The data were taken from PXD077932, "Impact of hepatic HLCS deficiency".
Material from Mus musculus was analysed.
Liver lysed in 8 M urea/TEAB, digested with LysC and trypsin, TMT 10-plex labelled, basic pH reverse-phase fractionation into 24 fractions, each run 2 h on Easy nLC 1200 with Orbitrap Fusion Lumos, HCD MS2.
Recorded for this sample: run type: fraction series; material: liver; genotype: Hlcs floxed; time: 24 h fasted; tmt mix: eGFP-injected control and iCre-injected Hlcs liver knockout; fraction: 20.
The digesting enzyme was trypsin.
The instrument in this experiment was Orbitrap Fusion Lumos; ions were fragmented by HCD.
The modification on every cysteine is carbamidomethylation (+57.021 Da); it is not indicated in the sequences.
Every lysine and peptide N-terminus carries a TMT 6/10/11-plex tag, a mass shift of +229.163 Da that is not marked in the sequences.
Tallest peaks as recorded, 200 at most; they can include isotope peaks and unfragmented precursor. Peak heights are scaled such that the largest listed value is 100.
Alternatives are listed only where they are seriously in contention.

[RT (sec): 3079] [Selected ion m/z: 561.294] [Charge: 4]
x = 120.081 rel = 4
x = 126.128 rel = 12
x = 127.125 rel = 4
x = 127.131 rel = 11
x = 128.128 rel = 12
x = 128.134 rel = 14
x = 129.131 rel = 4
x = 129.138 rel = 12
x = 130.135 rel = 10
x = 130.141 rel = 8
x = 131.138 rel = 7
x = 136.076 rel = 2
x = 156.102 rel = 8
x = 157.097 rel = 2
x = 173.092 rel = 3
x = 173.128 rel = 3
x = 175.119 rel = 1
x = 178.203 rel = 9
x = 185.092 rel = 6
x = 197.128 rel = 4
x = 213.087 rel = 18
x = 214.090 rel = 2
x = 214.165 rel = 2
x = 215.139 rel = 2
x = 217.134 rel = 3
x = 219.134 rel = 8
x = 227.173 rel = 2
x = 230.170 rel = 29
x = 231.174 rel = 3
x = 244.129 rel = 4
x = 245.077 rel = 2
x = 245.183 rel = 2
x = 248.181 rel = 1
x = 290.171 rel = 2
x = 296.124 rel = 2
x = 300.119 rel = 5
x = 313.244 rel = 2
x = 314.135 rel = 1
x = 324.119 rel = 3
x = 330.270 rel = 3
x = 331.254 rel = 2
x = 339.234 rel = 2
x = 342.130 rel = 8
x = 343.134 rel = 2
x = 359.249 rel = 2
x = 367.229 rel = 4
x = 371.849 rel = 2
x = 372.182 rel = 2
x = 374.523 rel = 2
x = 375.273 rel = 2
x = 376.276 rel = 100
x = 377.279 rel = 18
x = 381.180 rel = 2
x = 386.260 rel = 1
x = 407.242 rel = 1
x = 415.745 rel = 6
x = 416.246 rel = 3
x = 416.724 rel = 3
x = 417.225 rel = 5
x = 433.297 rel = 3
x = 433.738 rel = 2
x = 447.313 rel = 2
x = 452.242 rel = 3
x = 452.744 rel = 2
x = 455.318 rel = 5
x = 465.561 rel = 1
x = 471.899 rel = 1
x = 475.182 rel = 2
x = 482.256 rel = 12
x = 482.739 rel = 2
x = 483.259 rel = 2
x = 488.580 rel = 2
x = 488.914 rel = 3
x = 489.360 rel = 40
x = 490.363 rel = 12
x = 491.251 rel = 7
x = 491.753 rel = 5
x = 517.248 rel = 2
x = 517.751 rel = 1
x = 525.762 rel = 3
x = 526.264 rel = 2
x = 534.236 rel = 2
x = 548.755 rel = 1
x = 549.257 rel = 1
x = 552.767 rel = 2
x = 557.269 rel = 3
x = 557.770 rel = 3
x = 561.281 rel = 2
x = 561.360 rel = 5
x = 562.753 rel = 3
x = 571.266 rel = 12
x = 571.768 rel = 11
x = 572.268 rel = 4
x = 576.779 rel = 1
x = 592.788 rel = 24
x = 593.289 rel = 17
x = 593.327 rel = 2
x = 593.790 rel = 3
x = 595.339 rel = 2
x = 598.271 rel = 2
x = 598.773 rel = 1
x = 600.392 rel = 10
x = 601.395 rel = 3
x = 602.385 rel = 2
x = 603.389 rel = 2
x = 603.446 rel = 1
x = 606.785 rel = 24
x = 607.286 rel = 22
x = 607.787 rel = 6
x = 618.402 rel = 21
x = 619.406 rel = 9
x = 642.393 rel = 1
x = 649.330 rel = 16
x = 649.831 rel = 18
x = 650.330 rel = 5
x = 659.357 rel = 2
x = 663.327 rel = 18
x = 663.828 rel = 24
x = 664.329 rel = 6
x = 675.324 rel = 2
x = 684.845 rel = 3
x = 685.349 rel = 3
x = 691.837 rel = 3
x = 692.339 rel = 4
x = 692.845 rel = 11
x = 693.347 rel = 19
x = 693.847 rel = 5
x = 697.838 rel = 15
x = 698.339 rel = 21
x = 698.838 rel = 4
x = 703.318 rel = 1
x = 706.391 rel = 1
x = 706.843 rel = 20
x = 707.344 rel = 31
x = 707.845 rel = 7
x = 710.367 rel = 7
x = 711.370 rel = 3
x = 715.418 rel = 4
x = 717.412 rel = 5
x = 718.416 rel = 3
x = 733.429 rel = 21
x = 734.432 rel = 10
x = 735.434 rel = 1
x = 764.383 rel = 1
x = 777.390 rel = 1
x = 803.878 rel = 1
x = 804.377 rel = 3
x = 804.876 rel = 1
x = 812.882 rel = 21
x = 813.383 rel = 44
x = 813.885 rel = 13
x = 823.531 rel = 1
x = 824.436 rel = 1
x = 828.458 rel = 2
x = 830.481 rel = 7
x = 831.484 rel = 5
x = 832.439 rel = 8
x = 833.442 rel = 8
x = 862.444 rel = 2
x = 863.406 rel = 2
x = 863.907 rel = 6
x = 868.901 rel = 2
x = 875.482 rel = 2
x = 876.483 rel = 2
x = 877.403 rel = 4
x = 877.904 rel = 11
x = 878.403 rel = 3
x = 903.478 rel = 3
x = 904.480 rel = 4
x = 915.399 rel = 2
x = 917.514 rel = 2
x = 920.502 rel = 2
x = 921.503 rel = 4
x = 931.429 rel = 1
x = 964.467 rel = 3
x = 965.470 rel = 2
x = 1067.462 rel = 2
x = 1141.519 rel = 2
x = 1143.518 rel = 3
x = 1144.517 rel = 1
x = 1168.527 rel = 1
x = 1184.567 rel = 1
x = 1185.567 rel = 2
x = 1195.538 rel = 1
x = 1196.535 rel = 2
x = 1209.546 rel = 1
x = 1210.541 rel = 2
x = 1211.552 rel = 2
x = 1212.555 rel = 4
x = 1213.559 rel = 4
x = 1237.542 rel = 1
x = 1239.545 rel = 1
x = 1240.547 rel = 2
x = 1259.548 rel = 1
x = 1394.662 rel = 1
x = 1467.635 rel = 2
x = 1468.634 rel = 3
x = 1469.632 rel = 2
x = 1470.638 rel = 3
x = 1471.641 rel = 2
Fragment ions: 376.276: y1+, 489.360: y2+, 707.344: b10++ 13C, 230.170: whole tag, 606.785: b8++, 663.828: b9++ 13C, 607.286: b8++ 13C, 733.429: y4+, 618.402: y3+, 698.339: b10-H2O++ 13C, 812.882: b12++, 706.843: b10++, 213.087: PD internal, 663.327: b9++, 377.279: y1+ 13C, 697.838: b10-H2O++, 128.134: reporter, 571.266: b7++, 129.138: reporter, 482.256: b2+, 126.128: reporter, 128.128: reporter, 490.363: y2+ 13C, 571.768: b7++ 13C, 127.131: reporter, 600.392: y3-H2O+, 734.432: y4+ 13C, 130.135: reporter, 619.406: y3+ 13C, 130.141: reporter, 342.130: PDE internal, 830.481: y5+, 707.845: b10++ 13C2, 491.251: b6++, 710.367: b4+, 131.138: reporter, 185.092: SP internal, 415.745: y5++, 664.329: b9++ 13C2, 607.787: b8++ 13C2, 491.753: b6++ 13C, 300.119: SPD internal, 831.484: y5+ 13C, 127.125: reporter, 1213.559: b8+ 13C, 367.229: b1+, 1212.555: b8+, 129.131: reporter, 698.838: b10-H2O++ 13C2, 715.418: y4-H2O+, 877.403: b13++, 572.268: b7++ 13C2, 711.370: b4+ 13C, 231.174: whole tag 13C, 804.377: b12-NH3++, 324.119: PDE-H2O internal, 601.395: y3-H2O+ 13C, 416.246: y5++ 13C, 964.467: b6-NH3+, 245.183: y2++, 483.259: b2+ 13C, 245.077: DE internal, 343.134: PDE internal 13C, 214.090: PD internal 13C, 433.738: b5++, 965.470: b6-NH3+ 13C, 359.249: y1-NH3+, 482.739: b6-NH3++, 917.514: y6+, 381.180: b7+++, 157.097: SP-CO internal, 1185.567: a8+ 13C, 598.271: b8-NH3++, 1196.535: b8-NH3+ 13C, 1141.519: b7+, 339.234: a1+, 595.339: b3+, 735.434: y4+ 13C2, 804.876: b12-NH3++ 13C, 1184.567: a8+, 598.773: b8-NH3++ 13C, 1394.662: b10-H2O+, 1195.538: b8-NH3+, 803.878: b12-H2O++
Candidate: HDLDRDCALSPDELK
Conf.: 0.99
Runners-up: none
Modified residues: only the fixed ones; Molecular formula: C89[13C]8H158N24[15N]2O32S; Explained intensity: 63%; Cleavages seen: 14 of 14; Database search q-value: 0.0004; Taxon: Mus musculus